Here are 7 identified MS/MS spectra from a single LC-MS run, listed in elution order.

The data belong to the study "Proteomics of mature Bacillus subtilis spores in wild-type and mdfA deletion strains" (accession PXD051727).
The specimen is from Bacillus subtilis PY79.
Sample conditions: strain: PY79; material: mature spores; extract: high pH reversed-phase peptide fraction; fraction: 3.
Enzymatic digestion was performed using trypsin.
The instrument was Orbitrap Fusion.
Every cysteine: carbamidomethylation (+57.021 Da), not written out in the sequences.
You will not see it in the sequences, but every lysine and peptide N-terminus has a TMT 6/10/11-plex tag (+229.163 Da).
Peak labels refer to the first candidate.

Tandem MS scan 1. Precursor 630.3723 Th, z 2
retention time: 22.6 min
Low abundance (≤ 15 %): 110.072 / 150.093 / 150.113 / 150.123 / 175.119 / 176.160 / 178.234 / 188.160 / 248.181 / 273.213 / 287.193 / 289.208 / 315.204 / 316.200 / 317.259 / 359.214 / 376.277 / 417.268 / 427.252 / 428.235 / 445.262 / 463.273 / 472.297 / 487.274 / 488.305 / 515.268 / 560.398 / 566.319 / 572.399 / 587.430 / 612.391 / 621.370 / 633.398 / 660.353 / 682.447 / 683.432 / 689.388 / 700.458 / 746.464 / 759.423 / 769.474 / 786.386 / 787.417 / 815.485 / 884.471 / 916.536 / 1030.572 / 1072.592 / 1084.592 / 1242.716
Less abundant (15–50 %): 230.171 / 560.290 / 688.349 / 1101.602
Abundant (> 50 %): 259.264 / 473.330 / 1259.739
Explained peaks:
mz,ion
376.277,y1
473.330,y2
572.399,y3
700.458,y4
815.485,y5
445.262,b2
560.290,b3
688.349,b4
787.417,b5
884.471,b6
682.447,y4-H2O
683.432,y4-NH3
427.252,b2-H2O
428.235,b2-NH3
289.208,a1
417.268,a2
660.353,a4
759.423,a5
621.370,precursor-H2O 2+
1259.739,precursor
230.171,cleaved tag
Peptide candidates:
- SQN[+0.9840]QVPK | 0.99
Molecular formula: C49[13C]8H96N12[15N]2O17 | Calculated mass: 1258.7287 Da | Mass error: +1.1 ppm

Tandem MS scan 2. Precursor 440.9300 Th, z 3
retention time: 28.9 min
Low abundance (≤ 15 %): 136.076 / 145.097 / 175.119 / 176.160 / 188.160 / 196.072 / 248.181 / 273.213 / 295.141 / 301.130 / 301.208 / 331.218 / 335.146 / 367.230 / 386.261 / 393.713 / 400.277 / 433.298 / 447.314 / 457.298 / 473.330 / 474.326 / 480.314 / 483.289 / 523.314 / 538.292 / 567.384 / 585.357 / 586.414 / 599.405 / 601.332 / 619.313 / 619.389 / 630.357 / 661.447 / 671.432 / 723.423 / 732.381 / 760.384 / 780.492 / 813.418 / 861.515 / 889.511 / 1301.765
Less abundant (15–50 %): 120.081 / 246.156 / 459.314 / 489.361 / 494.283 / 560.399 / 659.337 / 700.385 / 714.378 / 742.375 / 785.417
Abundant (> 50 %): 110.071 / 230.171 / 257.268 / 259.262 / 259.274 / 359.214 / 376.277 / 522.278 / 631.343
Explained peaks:
mz,ion
376.277,y1
489.361,y2
560.399,y3
661.447,y4
359.214,b1
522.278,b2
659.337,b3
760.384,b4
780.492,y5-H2O
742.375,b4-H2O
813.418,b5-H2O
331.218,a1
494.283,a2
631.343,a3
301.130,int(YH)
110.071,imm. H
136.076,imm. Y
230.171,cleaved tag
Peptide candidates:
- EYHTALK at M+1 | 0.99
Molecular formula: C55[13C]8H100N12[15N]2O16 | Calculated mass: 1318.7651 Da

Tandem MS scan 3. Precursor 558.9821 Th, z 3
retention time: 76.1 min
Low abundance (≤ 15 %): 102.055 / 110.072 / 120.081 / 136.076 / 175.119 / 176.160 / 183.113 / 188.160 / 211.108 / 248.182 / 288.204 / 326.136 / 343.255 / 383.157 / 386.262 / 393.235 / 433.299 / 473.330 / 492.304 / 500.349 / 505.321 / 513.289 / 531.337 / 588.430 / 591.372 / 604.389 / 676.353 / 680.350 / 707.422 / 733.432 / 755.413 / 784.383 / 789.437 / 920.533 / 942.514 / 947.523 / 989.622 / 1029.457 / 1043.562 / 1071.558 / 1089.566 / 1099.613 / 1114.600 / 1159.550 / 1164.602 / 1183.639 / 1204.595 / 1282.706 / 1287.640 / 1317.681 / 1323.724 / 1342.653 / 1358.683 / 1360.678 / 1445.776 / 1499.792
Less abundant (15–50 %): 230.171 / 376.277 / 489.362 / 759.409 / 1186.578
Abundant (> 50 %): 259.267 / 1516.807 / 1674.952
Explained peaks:
mz,ion
376.277,y1
489.362,y2
604.389,y3
733.432,y4
1183.639,y8
1282.706,y9
393.235,b1
492.304,b2
591.372,b3
942.514,b6
1071.558,b7
1186.578,b8
1043.562,a7
102.055,imm. E
136.076,imm. Y
230.171,cleaved tag
Peptide candidates:
- YVVLTDEDLK + a sodium ion in place of a proton (+21.982 Da) (site open) | 0.90

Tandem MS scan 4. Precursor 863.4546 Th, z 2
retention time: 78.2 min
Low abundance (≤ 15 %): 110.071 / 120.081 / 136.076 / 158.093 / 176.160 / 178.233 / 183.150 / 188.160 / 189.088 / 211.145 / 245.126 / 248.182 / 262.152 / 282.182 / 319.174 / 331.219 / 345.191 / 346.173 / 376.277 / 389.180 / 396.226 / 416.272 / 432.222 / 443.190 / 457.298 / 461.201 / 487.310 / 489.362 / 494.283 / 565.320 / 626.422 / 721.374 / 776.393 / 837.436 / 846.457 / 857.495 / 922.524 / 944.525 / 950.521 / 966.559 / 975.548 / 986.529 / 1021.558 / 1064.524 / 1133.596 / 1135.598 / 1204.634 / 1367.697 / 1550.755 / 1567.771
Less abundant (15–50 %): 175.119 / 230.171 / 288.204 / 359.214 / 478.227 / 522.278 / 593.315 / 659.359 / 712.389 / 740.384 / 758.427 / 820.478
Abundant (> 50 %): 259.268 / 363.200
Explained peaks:
mz,ion
175.119,y1
262.152,y2
363.200,y3
478.227,y4
776.393,y7
986.529,y9
1133.596,y10
1204.634,y11
1367.697,y12
359.214,b1
522.278,b2
593.315,b3
740.384,b4
837.436,b5
950.521,b6
1021.558,b7
1135.598,b8
158.093,y1-NH3
245.126,y2-NH3
345.191,y3-H2O
346.173,y3-NH3
461.201,y4-NH3
331.219,a1
494.283,a2
565.320,a3
712.389,a4
922.524,a6
183.150,int(PI-CO)
189.088,int(TS)
211.145,int(PI)
282.182,int(PIA)
396.226,int(PIAN)
120.081,imm. F
136.076,imm. Y
230.171,cleaved tag
Peptide candidates:
- EYAFPIANIN[+0.9840]TSR | 0.99
Molecular formula: C75[13C]4H121N18[15N]O24 | Calculated mass: 1724.8936 Da | Mass error: +0.6 ppm

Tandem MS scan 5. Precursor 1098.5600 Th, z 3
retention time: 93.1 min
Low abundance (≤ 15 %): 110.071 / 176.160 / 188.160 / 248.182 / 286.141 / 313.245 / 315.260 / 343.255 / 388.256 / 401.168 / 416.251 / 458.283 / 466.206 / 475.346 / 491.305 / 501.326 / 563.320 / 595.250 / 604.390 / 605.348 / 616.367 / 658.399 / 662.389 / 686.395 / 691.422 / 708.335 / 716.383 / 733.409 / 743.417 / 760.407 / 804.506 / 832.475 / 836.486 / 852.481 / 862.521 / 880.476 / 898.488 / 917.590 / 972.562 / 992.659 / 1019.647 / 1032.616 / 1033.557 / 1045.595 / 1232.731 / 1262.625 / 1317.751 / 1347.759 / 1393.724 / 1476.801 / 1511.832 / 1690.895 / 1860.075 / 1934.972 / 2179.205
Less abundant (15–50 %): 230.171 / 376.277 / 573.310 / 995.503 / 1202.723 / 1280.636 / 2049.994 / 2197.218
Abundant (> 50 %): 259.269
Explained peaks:
mz,ion
376.277,y1
491.305,y2
605.348,y3
733.409,y4
832.475,y5
416.251,b1
563.320,b2
662.389,b3
1019.647,b4
616.367,b6 2+
716.383,y4-NH3
501.326,b4-H2O 2+
388.256,a1
230.171,cleaved tag
Peptide candidates:
- WFVKPN[+0.9840]DEVDEDDVLAEVQNDK at M+1 | 0.90
Molecular formula: C138[13C]12H229N30[15N]3O49 | Calculated mass: 3291.6756 Da

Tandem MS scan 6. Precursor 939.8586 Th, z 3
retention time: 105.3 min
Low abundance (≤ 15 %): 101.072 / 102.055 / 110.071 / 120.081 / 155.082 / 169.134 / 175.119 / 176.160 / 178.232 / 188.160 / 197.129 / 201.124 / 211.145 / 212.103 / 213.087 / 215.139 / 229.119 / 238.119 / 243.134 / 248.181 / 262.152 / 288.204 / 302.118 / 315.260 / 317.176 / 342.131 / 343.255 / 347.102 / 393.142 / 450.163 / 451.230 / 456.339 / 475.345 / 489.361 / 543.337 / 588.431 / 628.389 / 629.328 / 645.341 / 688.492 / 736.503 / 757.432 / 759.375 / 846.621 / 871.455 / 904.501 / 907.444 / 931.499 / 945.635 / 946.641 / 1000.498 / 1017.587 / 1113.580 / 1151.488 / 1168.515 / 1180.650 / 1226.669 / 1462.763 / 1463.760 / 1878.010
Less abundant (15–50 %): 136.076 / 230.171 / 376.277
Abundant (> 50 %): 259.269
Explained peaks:
mz,ion
376.277,y1
489.361,y2
846.621,y3
343.255,b1
456.339,b2
628.389,b4
757.432,b5
904.501,b6
1017.587,b7
1180.650,b8
315.260,a1
102.055,imm. E
120.081,imm. F
136.076,imm. Y
230.171,cleaved tag
Peptide candidates:
- IIGN[+0.9840]EFIYVFDDEADKLK | 0.98
Molecular formula: C123[13C]12H208N23[15N]3O38 | Calculated mass: 2816.5456 Da | Mass error: +3.0 ppm

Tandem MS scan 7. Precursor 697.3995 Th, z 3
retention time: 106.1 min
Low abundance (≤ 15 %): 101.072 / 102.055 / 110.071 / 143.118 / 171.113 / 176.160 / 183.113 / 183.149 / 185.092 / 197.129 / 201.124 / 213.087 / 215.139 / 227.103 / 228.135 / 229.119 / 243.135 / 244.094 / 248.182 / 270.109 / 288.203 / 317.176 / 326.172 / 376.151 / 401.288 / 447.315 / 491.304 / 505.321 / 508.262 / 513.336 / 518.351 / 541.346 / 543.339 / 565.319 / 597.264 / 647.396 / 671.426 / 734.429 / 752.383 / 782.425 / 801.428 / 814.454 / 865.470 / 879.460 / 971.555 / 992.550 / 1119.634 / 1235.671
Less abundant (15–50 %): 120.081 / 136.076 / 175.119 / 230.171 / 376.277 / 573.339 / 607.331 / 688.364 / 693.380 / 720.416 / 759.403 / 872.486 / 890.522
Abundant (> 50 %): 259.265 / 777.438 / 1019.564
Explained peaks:
mz,ion
175.119,y1
288.203,y2
401.288,y3
573.339,y5
688.364,y6
759.403,y7
872.486,y8
971.555,y9
508.262,b2
607.331,b3
720.416,b4
777.438,b5
890.522,b6
1019.564,b7
143.118,int(IG-CO)
171.113,int(IG)
201.124,int(EV-CO)
215.139,int(LE-CO)
229.119,int(EV)
243.135,int(LE)
244.094,int(AN[+0.9840]G)
102.055,imm. E
136.076,imm. Y
230.171,cleaved tag
Peptide candidates:
- DYVIGLEVVLAN[+0.9840]GDIIR at M+1 | 0.90
Molecular formula: C92[13C]4H158N21[15N]O29 | Calculated mass: 2088.1670 Da